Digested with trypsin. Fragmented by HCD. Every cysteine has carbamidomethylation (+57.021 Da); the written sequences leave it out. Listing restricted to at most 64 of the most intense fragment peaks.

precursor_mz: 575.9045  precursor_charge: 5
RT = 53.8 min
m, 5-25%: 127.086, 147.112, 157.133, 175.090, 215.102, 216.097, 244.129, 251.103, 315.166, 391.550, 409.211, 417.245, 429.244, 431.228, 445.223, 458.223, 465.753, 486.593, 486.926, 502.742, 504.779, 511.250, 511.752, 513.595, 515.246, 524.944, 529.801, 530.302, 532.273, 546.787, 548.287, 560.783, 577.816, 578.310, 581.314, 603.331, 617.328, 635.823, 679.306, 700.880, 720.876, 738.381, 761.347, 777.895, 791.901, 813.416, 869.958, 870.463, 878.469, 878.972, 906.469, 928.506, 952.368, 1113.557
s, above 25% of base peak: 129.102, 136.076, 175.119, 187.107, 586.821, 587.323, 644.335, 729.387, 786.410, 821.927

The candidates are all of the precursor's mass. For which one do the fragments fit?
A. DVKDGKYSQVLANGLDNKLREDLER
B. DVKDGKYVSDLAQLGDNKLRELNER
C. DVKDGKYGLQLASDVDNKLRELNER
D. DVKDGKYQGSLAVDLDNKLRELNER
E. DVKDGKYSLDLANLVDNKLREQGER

Answer: A, DVKDGKYSQVLANGLDNKLREDLER. Count the b and y ions that match: 23 for A, 5 for B, 4 for C, 4 for D and 4 for E.

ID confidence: very high
Peak identities: 136.076 imm Y, 175.119 y1+, 187.107 a2+, 215.102 b2+, 216.097 int. SQ, 244.129 int. KD, 251.103 int. YS, 315.166 int. SQV, 391.550 y9+++, 409.211 y6++, 417.245 y3+, 429.244 int. KDGK, 458.223 b4+, 465.753 y7++, 486.593 y12+++, 486.926 y12+++ isotope, 502.742 b9-NH3++, 511.250 b9++, 515.246 b5+, 529.801 y8++, 530.302 y8++ isotope, 532.273 y4+, 548.287 y14+++, 560.783 b10++, 577.816 y9-H2O++, 578.310 y9-NH3++, 586.821 y9++, 587.323 y9++ isotope, 617.328 b11++, 635.823 y10-NH3++, 644.335 y10++, 700.880 y11++, 720.876 y12-NH3++, 729.387 y12++, 738.381 b14++, 777.895 y13-NH3++, 786.410 y13++, 813.416 y14-NH3++, 821.927 y14++, 869.958 y15-NH3++, 870.463 y15-NH3++ isotope, 878.469 y15++, 878.972 y15++ isotope